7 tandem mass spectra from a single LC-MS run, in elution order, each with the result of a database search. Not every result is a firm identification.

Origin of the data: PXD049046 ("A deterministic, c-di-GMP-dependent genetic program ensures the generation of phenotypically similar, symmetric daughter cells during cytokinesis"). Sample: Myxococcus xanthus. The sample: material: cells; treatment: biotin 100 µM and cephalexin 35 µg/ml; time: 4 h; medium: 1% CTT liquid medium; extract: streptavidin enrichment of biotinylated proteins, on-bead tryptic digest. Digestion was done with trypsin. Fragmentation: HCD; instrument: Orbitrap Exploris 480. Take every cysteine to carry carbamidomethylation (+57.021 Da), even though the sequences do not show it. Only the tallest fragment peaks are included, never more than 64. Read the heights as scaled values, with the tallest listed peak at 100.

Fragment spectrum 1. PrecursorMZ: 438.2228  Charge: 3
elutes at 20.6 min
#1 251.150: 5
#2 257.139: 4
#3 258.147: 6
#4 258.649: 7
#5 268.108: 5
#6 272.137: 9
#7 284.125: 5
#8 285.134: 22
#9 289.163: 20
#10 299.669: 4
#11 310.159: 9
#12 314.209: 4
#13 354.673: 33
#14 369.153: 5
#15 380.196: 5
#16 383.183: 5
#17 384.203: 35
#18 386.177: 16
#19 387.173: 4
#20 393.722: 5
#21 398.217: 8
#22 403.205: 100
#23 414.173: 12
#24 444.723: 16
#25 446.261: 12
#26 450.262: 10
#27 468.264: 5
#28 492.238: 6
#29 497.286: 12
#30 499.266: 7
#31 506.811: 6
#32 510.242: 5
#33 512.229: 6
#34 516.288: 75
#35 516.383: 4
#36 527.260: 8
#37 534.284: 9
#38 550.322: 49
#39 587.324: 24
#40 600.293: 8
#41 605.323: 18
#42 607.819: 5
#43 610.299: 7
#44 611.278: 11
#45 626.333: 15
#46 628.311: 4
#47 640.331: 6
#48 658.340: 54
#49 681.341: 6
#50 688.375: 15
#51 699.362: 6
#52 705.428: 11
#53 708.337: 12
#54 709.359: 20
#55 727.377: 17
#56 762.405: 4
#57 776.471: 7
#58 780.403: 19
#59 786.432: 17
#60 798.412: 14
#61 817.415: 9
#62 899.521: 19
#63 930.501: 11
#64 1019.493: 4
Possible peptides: {"IK[Biotin]HPGEMFK": "very likely"}
Modified residues: biotinylation on K2; Cleavages seen: 7 of 8; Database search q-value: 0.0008; Neutral mass: 1311.647 Da
Fragment annotation:
- y6++, 354.67
- b5++, 380.20
- b6++, 444.72
- b2, 468.26
- b7++, 510.24
- y8++, 600.29
- b3, 605.32
- y5, 611.28
- y6, 708.34

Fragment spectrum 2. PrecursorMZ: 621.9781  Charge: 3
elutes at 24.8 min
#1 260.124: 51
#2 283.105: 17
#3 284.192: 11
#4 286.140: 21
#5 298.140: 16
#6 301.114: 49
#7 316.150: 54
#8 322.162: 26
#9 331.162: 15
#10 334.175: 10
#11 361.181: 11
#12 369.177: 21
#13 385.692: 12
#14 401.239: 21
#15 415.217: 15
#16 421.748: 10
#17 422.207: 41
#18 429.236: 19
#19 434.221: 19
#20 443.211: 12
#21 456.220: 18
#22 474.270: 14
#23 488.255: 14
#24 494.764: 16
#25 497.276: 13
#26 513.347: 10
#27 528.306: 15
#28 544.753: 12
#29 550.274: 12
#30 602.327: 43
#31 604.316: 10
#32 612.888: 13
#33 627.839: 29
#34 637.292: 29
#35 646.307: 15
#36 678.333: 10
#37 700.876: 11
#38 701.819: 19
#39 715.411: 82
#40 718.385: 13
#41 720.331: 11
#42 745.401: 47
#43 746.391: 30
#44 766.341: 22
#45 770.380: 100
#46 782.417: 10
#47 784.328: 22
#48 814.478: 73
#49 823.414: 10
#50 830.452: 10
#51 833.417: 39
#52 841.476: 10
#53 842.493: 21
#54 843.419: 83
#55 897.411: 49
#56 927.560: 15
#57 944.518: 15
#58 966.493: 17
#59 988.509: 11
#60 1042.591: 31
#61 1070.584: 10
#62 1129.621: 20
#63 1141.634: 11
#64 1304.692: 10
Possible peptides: {"AAIRDENPVLM[Oxidation]FEGER picked at isotope +1": "long shot", "DGQYGLIEPHAPAIAAT[Dehydrated]GT": "long shot", "DGQYGLIEPHAPAIAATGT[Dehydrated]": "long shot"}
Neutral mass: 1862.912 Da (M+1 peak)
Fragment annotation, assuming the first:
- y3, 361.18
- b7++, 385.69
- b8++, 434.22
- y5, 637.29
- b12-H2O++, 678.33
- y6-CH4SO, 720.33
- b7, 770.38
- y6, 784.33
- y7-CH4SO, 833.42
- y7, 897.41
- b9, 966.49

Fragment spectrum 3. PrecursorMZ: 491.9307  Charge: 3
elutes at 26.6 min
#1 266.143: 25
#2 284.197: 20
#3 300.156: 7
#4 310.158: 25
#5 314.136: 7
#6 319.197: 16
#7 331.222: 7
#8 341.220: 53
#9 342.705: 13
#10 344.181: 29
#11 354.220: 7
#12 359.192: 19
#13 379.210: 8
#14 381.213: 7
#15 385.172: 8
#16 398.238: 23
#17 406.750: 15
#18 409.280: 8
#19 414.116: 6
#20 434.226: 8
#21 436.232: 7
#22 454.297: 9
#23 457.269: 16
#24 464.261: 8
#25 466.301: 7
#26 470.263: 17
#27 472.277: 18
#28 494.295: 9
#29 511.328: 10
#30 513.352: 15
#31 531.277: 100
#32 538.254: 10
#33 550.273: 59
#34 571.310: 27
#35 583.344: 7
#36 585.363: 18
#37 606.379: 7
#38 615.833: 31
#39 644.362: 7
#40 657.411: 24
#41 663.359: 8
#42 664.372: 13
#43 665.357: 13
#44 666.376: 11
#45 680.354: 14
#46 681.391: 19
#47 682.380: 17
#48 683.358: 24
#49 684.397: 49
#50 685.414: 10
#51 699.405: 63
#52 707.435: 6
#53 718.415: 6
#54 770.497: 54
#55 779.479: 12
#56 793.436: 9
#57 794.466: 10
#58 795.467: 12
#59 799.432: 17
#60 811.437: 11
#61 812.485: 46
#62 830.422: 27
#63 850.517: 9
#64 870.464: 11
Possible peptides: {"TK[Biotin]GGLFIPDTAK": "long shot"}
Neutral mass: 1472.770 Da
Fragment annotation:
- y5++, 266.14
- y3, 319.20
- y4, 434.23
- y5, 531.28
- y6, 644.36
- b5, 683.36
- b6, 830.42

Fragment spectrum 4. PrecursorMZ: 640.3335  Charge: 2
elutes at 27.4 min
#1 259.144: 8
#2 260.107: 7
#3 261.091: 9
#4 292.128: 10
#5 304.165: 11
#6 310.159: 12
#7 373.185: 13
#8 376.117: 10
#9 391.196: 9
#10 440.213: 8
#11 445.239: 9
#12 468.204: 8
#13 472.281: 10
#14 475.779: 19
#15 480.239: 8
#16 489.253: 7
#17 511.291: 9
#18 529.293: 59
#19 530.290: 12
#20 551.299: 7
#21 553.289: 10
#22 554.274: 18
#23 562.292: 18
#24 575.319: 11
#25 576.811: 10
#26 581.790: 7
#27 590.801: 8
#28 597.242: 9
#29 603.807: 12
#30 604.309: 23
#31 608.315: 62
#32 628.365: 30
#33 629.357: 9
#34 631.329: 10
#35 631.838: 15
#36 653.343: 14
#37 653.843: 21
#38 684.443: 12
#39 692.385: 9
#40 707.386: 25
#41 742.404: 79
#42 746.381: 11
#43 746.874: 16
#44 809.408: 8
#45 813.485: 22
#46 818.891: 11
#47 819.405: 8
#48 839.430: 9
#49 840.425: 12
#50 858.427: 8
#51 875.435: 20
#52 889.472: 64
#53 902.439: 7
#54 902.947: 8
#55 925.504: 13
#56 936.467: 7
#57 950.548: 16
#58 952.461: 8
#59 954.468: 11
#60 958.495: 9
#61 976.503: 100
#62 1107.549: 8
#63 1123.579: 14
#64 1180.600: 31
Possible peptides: {"VGFSFNVK[Biotin]R": "very likely"}
Modified residues: biotinylation on K8; Cleavages seen: 8 of 8; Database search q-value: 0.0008; Neutral mass: 1278.652 Da
Fragment annotation:
- GFS internal, 292.13
- b3, 304.17
- b4-H2O, 373.19
- b4, 391.20
- y5++, 445.24
- y6-NH3++, 480.24
- y2, 529.29
- b8++, 553.29
- y7++, 562.29
- y8-H2O++, 581.79
- y8++, 590.80
- y3, 628.37
- precursor-H2O++, 631.33
- y4, 742.40
- y5, 889.47
- y6-H2O, 958.50
- y6, 976.50
- y7, 1123.58
- y8, 1180.60

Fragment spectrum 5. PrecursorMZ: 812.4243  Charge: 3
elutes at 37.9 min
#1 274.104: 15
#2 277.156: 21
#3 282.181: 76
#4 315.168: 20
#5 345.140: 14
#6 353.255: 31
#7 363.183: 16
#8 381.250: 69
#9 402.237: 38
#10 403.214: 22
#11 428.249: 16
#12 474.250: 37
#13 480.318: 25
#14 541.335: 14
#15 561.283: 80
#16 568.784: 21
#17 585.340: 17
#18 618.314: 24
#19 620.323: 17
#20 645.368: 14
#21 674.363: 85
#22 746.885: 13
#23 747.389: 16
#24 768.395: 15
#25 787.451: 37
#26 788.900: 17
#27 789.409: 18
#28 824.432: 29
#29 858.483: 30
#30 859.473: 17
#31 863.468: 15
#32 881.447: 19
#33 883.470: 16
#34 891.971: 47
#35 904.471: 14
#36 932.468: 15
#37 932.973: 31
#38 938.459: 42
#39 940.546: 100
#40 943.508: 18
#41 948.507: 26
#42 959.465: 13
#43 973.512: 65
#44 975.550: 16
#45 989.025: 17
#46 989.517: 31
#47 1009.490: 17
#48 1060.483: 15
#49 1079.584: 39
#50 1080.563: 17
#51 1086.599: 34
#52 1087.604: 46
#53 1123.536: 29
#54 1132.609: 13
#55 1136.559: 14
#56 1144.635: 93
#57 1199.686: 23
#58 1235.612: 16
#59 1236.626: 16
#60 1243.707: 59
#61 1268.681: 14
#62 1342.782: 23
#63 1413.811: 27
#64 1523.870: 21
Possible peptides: {"YLSGQPHQPQVLLDALISAPMR picked at isotope +1": "very likely"}
Modified residues: none; Cleavages seen: 13 of 21; Neutral mass: 2434.251 Da (M+1 peak)
Fragment annotation:
- b2, 277.16
- y3, 403.21
- y4, 474.25
- y5, 561.28
- b10++, 568.78
- b11++, 618.31
- y6, 674.36
- y7, 787.45
- b14++, 788.90
- b14++ isotope, 789.41
- b15++, 824.43
- y8, 858.48
- y17++, 943.51
- y9, 973.51
- y20++, 1079.58
- y10, 1086.60
- y10 isotope, 1087.60
- b10, 1136.56
- y11, 1199.69
- b11, 1235.61
- y14, 1523.87

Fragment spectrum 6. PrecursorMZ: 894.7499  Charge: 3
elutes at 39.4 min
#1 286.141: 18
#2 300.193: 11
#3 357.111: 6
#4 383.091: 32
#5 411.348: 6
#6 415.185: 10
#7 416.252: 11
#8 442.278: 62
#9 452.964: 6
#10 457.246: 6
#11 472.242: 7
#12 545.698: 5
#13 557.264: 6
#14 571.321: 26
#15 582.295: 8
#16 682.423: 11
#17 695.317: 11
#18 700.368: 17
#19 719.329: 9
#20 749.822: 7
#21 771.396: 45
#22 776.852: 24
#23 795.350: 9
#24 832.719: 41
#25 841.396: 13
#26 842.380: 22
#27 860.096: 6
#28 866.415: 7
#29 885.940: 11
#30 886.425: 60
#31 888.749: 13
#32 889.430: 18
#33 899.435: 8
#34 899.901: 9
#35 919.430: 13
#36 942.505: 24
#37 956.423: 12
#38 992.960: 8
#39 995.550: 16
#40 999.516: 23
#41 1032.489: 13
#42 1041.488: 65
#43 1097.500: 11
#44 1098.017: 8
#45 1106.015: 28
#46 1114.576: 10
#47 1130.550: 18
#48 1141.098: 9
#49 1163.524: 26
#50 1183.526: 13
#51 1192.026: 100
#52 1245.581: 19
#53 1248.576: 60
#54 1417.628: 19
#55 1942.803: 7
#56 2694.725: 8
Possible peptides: {"SVIGDEPFGVLLGDDMIDAEEPGIR with a potassium ion in place of a proton (+37.956 Da) (unlocalised)": "very likely"}
Neutral mass: 2681.228 Da
Fragment annotation:
- IGD internal, 286.14
- b3, 300.19
- IGDE internal, 415.19
- y4, 442.28
- b5, 472.24
- y10-NH3++, 557.26
- y5, 571.32
- y6, 700.37
- y7, 771.40
- y23+++, 832.72
- y8, 886.43
- precursor-H2O+++, 888.75
- y17++, 919.43
- y18++, 992.96
- y9, 999.52
- y19-H2O++, 1032.49
- y19++, 1041.49
- y20-NH3++, 1097.50
- y20++, 1106.02
- b11, 1114.58
- y10, 1130.55
- y21++, 1163.52
- y22-NH3++, 1183.53
- y22++, 1192.03
- y11, 1245.58
- y23++, 1248.58

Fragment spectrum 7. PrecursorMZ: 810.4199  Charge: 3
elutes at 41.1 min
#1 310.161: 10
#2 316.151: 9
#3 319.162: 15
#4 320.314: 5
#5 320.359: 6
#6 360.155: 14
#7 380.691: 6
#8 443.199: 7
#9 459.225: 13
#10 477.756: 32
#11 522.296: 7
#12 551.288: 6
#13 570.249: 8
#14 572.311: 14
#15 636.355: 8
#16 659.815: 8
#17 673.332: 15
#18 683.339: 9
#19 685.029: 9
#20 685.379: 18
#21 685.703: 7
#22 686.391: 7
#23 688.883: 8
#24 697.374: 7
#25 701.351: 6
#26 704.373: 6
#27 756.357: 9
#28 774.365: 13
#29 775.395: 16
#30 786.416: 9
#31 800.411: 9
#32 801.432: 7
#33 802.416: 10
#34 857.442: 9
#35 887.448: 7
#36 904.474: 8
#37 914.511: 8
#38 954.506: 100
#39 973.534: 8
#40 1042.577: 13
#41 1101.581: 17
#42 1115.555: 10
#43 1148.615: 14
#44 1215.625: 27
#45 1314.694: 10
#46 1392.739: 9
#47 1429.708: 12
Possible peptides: {"SVEPDFVLIDVNFPALK[Biotin]GDK": "very likely"}
Modified residues: biotinylation on K17; Cleavages seen: 12 of 19; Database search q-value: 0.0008; Neutral mass: 2428.238 Da
Fragment annotation:
- b3, 316.15
- y3, 319.16
- PDF internal, 360.16
- PDFV internal, 459.23
- y7++, 477.76
- y8++, 551.29
- PDFVL internal, 572.31
- PALK[Biotin] internal, 636.36
- y4, 673.33
- b7-H2O, 756.36
- b7, 774.37
- y5, 786.42
- y6, 857.44
- b8, 887.45
- y7, 954.51
- y8, 1101.58
- b10, 1115.56
- y9, 1215.63
- y10, 1314.69
- y11, 1429.71